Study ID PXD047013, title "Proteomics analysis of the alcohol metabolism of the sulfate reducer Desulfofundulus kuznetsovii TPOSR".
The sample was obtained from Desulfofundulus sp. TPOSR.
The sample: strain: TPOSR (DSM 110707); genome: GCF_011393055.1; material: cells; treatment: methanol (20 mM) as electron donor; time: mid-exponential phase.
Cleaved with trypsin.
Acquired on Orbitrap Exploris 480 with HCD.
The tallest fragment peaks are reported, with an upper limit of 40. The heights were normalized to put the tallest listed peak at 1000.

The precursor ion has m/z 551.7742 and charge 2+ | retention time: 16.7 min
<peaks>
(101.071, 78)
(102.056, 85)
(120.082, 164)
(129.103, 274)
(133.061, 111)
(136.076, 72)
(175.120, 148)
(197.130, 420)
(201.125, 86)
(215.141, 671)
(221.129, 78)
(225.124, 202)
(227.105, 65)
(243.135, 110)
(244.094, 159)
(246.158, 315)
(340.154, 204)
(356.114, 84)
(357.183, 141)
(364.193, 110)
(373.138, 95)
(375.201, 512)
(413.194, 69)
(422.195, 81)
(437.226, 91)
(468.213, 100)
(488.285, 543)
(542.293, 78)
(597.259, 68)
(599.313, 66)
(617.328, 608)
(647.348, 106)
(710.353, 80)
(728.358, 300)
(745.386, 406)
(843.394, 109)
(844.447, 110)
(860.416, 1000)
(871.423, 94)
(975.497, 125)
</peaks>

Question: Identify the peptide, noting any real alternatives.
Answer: ELDQEIEAR 99%

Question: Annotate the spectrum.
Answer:
  175.120 y(1)+
  246.158 y(2)+
  375.201 y(3)+
  488.285 y(4)+
  617.328 y(5)+
  745.386 y(6)+
  860.416 y(7)+
  243.135 b(2)+
  599.313 y(5)-H2O+
  364.193 y(6)-H2O++
  843.394 y(7)-NH3+
  422.195 y(7)-NH3++
  225.124 b(2)-H2O+
  340.154 b(3)-H2O+
  468.213 b(4)-H2O+
  597.259 b(5)-H2O+
  102.056 a(1)+
  215.141 a(2)+
  244.094 DQ internal
  373.138 DQE internal
  101.071 immonium Q